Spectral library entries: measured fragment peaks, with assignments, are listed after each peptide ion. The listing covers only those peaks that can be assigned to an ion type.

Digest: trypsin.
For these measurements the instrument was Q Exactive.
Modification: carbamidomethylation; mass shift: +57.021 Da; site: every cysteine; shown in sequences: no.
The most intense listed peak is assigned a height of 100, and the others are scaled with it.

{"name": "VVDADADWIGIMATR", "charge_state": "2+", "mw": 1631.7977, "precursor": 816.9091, "msms": [[171.1491, 100, "a_2"], [947.5118, 89, "y_8"], [648.3506, 74, "y_6"], [1434.6630, 55, "y_13"], [761.4299, 44, "y_7"], [1062.5370, 42, "y_9"], [1248.6021, 40, "y_11"], [1133.5710, 36, "y_10"], [199.1442, 34, "b_2"], [314.1711, 32, "b_3"], [302.0969, 30, "int. DAD"], [478.2451, 25, "y_4"], [175.1190, 24, "y_1"], [187.0716, 18, "int. DA"], [159.0764, 14, "int. DA-28"], [1319.6398, 11, "y_12"], [215.1021, 10, "int. VD"], [171.1133, 10, "int. IG"], [347.2046, 9, "y_3"], [276.1672, 9, "y_2"], [286.1402, 8, "int. VDA"], [143.1176, 7, "int. IG-28"], [259.1400, 6, "y_2-17"], [401.1677, 5, "int. VDAD"], [104.0535, 4, "imm M"], [591.3280, 4, "y_5"], [330.1773, 4, "y_3-17"], [158.0923, 3, "y_1-17"], [258.1080, 3, "int. ADA"]]}
Chance of being right: 0.99

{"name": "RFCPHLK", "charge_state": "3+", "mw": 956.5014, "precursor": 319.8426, "msms": [[110.0721, 100, "imm H"], [129.1028, 73, "y_1-18"], [235.1196, 64, "int. PH"], [304.1772, 48, "b_2"], [276.1817, 44, "a_2"], [147.1133, 43, "y_1"], [130.0870, 42, "y_1-17"], [120.0813, 40, "imm F"], [133.0434, 36, "imm C(cam)"], [464.2108, 36, "b_3"], [251.1505, 34, "int. HL"], [436.2145, 32, "a_3"], [223.1561, 30, "int. HL-28"], [207.1248, 21, "int. PH-28"], [260.1971, 17, "y_2"], [112.0872, 17, "imm R-17"], [397.2544, 13, "y_3"], [232.6081, 9, "b_3^2+"], [494.3106, 7, "y_4"], [242.1866, 5, "y_2-18"]]}
Chance of being right: 0.99